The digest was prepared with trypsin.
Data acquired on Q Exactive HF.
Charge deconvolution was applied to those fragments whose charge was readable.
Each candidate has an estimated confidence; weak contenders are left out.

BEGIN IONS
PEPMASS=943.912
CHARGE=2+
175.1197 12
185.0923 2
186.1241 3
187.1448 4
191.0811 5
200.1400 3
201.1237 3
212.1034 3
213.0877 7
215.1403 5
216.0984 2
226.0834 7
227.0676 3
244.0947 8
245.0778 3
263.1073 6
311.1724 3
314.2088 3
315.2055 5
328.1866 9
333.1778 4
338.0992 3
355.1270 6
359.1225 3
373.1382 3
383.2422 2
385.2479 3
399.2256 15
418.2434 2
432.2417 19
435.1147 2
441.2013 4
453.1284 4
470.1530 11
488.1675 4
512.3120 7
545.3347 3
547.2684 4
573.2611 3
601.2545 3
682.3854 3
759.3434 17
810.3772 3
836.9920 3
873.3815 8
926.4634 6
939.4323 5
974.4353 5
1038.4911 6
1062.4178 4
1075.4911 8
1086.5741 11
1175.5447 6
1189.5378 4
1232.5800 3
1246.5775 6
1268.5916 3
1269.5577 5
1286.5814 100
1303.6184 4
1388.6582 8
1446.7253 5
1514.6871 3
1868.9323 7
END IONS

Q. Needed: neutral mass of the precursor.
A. By the relation M = (m/z − 1.00728) × 2, M is 1885.809 Da.

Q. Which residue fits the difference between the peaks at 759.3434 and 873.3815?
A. Observed difference: 114.0381. Matching residue: asparagine (N). Residue mass: 114.0429.

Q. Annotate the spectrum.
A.
175.1197  y1
185.0923  PD-28 internal
212.1034  PN internal
213.0877  PD internal
216.0984  a2
226.0834  b2-18
227.0676  b2-17
244.0947  b2
245.0778  ED internal
355.1270  b3-18
359.1225  NED internal
373.1382  b3
432.2417  y3
470.1530  b4-18
488.1675  b4
547.2684  y4
601.2545  b5
759.3434  y6
873.3815  y7
974.4353  y8
1075.4911  y9
1189.5378  y10
1268.5916  y11-18
1269.5577  y11-17
1286.5814  y11
1514.6871  y13

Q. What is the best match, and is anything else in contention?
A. ENEDLPNTTNPDDWAR
Confidence: confident, 99%